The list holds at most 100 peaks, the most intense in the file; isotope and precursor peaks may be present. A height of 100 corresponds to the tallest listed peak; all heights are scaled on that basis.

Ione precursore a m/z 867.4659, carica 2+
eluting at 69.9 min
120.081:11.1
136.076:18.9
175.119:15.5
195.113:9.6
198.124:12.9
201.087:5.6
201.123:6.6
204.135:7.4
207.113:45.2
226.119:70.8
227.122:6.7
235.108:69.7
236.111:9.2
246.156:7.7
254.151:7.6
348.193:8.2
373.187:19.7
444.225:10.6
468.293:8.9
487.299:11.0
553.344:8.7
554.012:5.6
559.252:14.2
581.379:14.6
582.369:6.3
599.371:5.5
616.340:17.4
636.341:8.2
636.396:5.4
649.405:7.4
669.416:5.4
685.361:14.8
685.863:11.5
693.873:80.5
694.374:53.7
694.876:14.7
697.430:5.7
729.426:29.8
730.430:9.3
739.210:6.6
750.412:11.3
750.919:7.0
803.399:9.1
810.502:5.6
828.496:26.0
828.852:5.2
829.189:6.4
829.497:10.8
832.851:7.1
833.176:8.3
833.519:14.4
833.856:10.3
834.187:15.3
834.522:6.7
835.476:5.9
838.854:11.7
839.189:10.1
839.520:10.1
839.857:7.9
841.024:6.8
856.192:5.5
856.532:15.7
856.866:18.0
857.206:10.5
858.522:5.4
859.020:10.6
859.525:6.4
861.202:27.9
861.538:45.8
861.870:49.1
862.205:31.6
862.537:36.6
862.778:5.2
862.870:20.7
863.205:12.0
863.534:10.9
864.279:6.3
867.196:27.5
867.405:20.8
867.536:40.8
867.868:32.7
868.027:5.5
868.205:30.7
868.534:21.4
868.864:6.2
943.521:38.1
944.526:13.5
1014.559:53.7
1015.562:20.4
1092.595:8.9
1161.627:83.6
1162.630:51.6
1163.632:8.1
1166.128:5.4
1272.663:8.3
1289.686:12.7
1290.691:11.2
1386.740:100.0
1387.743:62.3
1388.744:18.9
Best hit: AYLPQFADVLEQLAR (0.99)
Modified residues: none | Precursor mass error: +1.4 ppm | Bond coverage: 12 of 14 | Species: Synechocystis sp. | Order not shown by the fragments: A1-Y2, Q12-L13
What each peak is: [(175.119, "y1"), (246.156, "y2"), (487.299, "y4"), (616.340, "y5"), (729.426, "y6"), (828.496, "y7"), (943.521, "y8"), (1014.559, "y9"), (1161.627, "y10"), (1289.686, "y11"), (1386.740, "y12"), (693.873, "y12^2"), (750.412, "y13^2"), (235.108, "b2"), (348.193, "b3"), (1272.663, "y11-NH3"), (636.341, "y11-H2O^2"), (685.361, "y12-NH3^2"), (207.113, "a2"), (198.124, "internal PQ-CO"), (226.119, "internal PQ"), (373.187, "internal PQF"), (444.225, "internal PQFA"), (559.252, "internal PQFAD"), (120.081, "imm. F"), (136.076, "imm. Y"), (227.122, "internal PQ+i"), (236.111, "b2+i"), (685.863, "y12-NH3^2+i"), (694.374, "y12^2+i"), (694.876, "y12^2+2i"), (730.430, "y6+i"), (750.919, "y13^2+i"), (829.497, "y7+i"), (944.526, "y8+i"), (1015.562, "y9+i"), (1162.630, "y10+i"), (1163.632, "y10+2i"), (1290.691, "y11+i"), (1387.743, "y12+i"), (1388.744, "y12+2i")]

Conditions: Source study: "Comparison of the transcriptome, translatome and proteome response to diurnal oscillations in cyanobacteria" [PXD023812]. The sample material stems from Synechocystis sp. PCC 6803 substr. GT-I. The sample: strain: PCC 6803 substrain GT-I; material: cells; medium: BG-11; setting: turbidostat photobioreactor, artificial day-night light regime, 7% CO2. The digesting enzyme was trypsin. Precursors were fragmented using HCD; instrument: Q Exactive HF.